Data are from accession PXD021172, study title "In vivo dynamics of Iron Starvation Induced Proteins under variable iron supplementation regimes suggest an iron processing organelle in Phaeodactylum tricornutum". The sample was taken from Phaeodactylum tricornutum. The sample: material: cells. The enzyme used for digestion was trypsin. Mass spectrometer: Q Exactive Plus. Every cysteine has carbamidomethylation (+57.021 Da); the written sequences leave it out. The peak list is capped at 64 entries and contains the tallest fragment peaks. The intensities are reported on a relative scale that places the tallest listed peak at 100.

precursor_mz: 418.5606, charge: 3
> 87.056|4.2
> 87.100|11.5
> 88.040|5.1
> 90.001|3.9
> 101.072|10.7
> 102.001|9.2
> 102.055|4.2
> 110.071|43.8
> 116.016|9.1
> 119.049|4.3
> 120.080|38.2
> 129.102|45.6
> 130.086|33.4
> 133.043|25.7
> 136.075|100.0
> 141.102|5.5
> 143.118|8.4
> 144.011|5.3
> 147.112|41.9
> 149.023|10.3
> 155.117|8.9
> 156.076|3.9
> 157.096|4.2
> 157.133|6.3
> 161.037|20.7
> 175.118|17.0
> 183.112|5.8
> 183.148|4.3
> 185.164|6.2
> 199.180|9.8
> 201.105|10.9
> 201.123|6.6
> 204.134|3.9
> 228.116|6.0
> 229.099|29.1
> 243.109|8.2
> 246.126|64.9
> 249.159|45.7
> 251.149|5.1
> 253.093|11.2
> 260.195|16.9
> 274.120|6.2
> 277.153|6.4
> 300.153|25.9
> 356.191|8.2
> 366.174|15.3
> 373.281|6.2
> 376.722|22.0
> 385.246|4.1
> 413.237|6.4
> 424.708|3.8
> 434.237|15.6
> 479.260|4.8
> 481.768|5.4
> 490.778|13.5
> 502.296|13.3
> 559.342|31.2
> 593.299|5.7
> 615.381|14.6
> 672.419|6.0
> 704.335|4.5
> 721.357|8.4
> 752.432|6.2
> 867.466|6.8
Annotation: 87.056 = imm(N); 88.040 = imm(D); 101.072 = imm(Q); 110.071 = imm(H); 129.102 = y1-H2O; 130.086 = y1-NH3; 133.043 = a1; 147.112 = y1; 246.126 = a2; 260.195 = y2; 274.120 = b2; 356.191 = int. LNQ; 366.174 = int. LDH; 376.722 = y6++; 424.708 = b7-H2O++; 434.237 = y7++; 479.260 = int. ILDH; 481.768 = y8-H2O++; 490.778 = y8++; 502.296 = y4; 615.381 = y5; 752.432 = y6; 867.466 = y7
Match: CILDHLNQLK
Confidence: very high, 99%
Modified residues: only the fixed ones; Formula: C54H92N16O16S; Protein's organism: Phaeodactylum tricornutum; Observed mass: 1252.660 Da; Residues the ladder does not order: C1-I2, N7-Q8